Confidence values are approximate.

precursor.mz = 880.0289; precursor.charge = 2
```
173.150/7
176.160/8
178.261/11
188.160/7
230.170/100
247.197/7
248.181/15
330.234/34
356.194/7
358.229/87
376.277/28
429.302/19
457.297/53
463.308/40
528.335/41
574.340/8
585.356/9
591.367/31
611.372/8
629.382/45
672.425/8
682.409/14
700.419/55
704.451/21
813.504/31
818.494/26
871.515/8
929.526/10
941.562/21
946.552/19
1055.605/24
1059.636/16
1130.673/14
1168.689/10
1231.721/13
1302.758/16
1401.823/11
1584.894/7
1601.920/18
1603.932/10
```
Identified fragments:
376.277 → y1 +K[+229.1629]
463.308 → y2 +S
591.367 → y3 +Q
704.451 → y4 +L
818.494 → y5 +N
946.552 → y6 +Q
1059.636 → y7 +L
1130.673 → y8 +A
1231.721 → y9 +T
1302.758 → y10 +A
1401.823 → y11 +V
358.229 → b1 +[+229.1629]-Q
457.297 → b2 +V
528.335 → b3 +A
629.382 → b4 +T
700.419 → b5 +A
813.504 → b6 +L
941.562 → b7 +Q
1055.605 → b8 +N
1168.689 → b9 +L
574.340 → y3-NH3
929.526 → y6-NH3
611.372 → b4-H2O
682.409 → b5-H2O
330.234 → a1
429.302 → a2
672.425 → a5
871.515 → precursor-NH3++
356.194 → internal LQN
230.170 → intact tag
ID: [+229.1629]-QVATALQNLQSK[+229.1629] (secure, 99%)
Modified residues: a TMT 6/10/11-plex tag on the N-terminus and a TMT 6/10/11-plex tag on K12; Formula: C71[13C]8H137N19[15N]2O23; Calculated mass: 1758.0405 Da; Matched intensity: 89%; Bond coverage: 11 of 11; Neutral mass: 1758.043 Da; Stretches of unproven order: none

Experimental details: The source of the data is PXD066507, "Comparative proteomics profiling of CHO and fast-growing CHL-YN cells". The sample was taken from Cricetulus griseus. The study compares the proteomes of antibody-producing Chinese hamster lung (CHL-YN) cells, antibody-producing CHO-K1 cells and Chinese hamster lung tissue. The aim is to find which features of the fast-growing CHL-YN host come from the tissue and which are unique to the cell line. Biological triplicates of each group were TMT10plex-labelled, pooled and fractionated into 24 fractions, so each run holds all groups. Sample details: tmt channels: CHO-K1-IgG cells, CHL-YN-IgG cells, lung tissue (triplicates); fraction: 24. Digestion enzyme: trypsin. Peptides were fragmented with HCD and the spectra were recorded on Orbitrap Fusion Lumos.